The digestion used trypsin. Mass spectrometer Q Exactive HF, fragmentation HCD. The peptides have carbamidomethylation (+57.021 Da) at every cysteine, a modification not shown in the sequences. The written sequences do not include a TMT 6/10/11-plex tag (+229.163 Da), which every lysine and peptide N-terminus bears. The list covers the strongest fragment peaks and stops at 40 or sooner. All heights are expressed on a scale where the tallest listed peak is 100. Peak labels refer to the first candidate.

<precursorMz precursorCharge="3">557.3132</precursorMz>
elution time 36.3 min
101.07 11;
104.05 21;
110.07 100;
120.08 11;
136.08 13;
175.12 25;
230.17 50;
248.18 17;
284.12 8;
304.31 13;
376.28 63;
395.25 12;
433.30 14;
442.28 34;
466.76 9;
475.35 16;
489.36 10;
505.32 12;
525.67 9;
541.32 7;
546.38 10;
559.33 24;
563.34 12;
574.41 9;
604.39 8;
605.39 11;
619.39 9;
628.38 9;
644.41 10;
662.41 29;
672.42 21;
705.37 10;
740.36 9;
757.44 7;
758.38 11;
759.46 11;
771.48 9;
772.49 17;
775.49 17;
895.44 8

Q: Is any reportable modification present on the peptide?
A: No, there is none to report.

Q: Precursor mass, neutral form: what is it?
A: 1668.918 Da, obtained as 3 × (m/z − 1.00728).

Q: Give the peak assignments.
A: 175.12: y1, 442.28: y4, 758.38: y7, 895.44: y8, 563.34: b3, 662.41: b4, 775.49: b5, 740.36: y7-H2O, 644.41: b4-H2O, 110.07: H immonium, 120.08: F immonium, 230.17: whole tag

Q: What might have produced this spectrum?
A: VFSVIHSNDPVAR 99%

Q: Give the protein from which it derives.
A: Integrator complex subunit 7 (Ints7, A0ABK0LTG8), residues 115 to 127.

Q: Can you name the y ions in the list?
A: y1, y4, y7 and y8.